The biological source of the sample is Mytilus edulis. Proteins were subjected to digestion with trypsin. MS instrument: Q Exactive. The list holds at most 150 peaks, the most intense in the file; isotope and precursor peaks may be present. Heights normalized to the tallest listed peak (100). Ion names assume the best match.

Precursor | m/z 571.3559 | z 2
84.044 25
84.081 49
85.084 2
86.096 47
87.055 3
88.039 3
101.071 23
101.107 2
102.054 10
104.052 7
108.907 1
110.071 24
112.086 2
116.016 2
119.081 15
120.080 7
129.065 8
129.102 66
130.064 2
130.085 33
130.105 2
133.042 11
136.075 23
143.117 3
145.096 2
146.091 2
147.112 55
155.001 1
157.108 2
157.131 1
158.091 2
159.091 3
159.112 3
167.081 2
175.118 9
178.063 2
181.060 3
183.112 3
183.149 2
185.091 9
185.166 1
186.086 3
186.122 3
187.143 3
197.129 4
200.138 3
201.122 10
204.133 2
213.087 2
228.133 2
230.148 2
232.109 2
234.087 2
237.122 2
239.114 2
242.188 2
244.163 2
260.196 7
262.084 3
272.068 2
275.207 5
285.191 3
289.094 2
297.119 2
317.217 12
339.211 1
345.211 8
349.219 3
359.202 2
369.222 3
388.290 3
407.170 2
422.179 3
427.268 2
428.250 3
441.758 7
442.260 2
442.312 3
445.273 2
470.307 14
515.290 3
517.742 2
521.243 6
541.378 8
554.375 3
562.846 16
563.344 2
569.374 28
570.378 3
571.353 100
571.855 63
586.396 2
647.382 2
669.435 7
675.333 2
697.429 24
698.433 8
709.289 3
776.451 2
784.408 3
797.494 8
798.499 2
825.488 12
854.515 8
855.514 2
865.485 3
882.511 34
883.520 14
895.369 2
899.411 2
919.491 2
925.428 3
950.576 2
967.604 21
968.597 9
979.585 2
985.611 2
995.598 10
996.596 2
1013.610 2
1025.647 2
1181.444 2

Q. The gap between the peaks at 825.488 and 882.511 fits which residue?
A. The residue mass of glycine (G) is 57.021, which matches the gap of 57.023.

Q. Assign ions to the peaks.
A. 147.112 y1 +K; 260.196 y2 +L; 317.217 y3 +G; 445.273 y4 +Q; 470.307 b4; 569.374 b5 +V; 285.191 b5²⁺; 697.429 b6 +Q; 349.219 b6²⁺; 825.488 b7 +Q; 882.511 b8 +G; 441.758 b8²⁺; 995.598 b9 +L; 129.102 y1-H2O; 130.085 y1-NH3; 428.250 y4-NH3; 854.515 y8-H2O; 339.211 b3-H2O; 865.485 b8-NH3; 442.312 a4; 541.378 a5; 669.435 a6; 797.494 a7; 967.604 a9; 562.846 precursor-NH3²⁺; 571.353 precursor²⁺; 158.091 int(QG-CO); 183.112 int(LS-H2O); 186.086 int(QG); 200.138 int(VQ-CO); 201.122 int(LS); 228.133 int(VQ); 84.044 Q-NH3 immonium; 84.081 K-NH3 immonium; 86.096 L/I immonium; 101.071 Q immonium; 101.107 K immonium; 112.086 R-NH3 immonium; 85.084 K-NH3 immonium+i; 130.105 y1-H2O+i; 442.260 b8²⁺+i; 563.344 precursor-NH3²⁺+i; 570.378 b5+i; 571.855 precursor²⁺+i; 698.433 b6+i; 798.499 a7+i; 855.514 y8-H2O+i; 883.520 b8+i; 996.596 b9+i

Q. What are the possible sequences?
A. RLSIVQQGLK (confidence 0.99)

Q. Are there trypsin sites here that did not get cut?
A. 1, namely after R1.

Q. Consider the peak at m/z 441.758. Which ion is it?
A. The peak at m/z 441.758 is the ion b8²⁺, which here means the first 8 residues (RLSIVQQG), charge 2+.

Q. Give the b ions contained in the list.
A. b4, b5, b6, b7, b8 and b9.

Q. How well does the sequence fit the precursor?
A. Calc. m/z 571.3562, error -0.6 ppm.